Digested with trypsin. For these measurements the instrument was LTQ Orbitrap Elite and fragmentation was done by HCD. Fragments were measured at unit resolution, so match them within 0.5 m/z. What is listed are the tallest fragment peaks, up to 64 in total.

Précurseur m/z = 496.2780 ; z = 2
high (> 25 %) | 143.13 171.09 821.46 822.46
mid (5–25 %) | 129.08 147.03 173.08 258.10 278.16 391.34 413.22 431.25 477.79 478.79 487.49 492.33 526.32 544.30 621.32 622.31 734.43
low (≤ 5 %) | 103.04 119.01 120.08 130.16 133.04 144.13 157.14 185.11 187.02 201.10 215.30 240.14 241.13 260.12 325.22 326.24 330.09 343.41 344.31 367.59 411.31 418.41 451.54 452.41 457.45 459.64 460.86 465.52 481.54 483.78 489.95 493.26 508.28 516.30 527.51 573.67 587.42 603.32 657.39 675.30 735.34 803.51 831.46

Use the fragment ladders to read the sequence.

The neutral mass is 990.541 Da for the 2+ precursor at m/z 496.2780.

y ladder from the C-terminus, baseline water + proton = 19.018:
y1 147.03: +128.01 = K/Q
y2 278.16: +131.13 = M
y3 391.34: +113.18 = L/I
y4 492.33: +100.99 = T
y5 621.32: +128.99 = E
y6 734.43: +113.11 = L/I
y7 821.46: +87.03 = S
How far from the last y ion to MH+? 170.09 = maybe A + V, or G + L/I; order not shown

b ladder, starting at 1.007 for a proton, read from the N-terminus:
b2 171.09: +170.08 = maybe A + V, or G + L/I; order not shown
b3 258.10: +87.01 = S

The steps fix {170.08}SLETLM(K/Q), where a mass stands for residues that they leave open. L = Leu or Ile.

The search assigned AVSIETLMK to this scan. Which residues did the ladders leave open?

170.08 Da is AV, whose residues add up to 170.106.
The whole peptide comes to 990.542 Da, against 990.541 measured.

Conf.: 0.99
Labelled peaks: 129.08 y1-H2O | 143.13 a2 | 147.03 y1 | 171.09 b2 | 240.14 b3-H2O | 258.10 b3 | 260.12 y2-H2O | 278.16 y2 | 391.34 y3 | 492.33 y4 | 493.26 y4 13C | 603.32 y5-H2O | 621.32 y5 | 622.31 y5 13C | 734.43 y6 | 735.34 y6 13C | 803.51 y7-H2O | 821.46 y7 | 822.46 y7 13C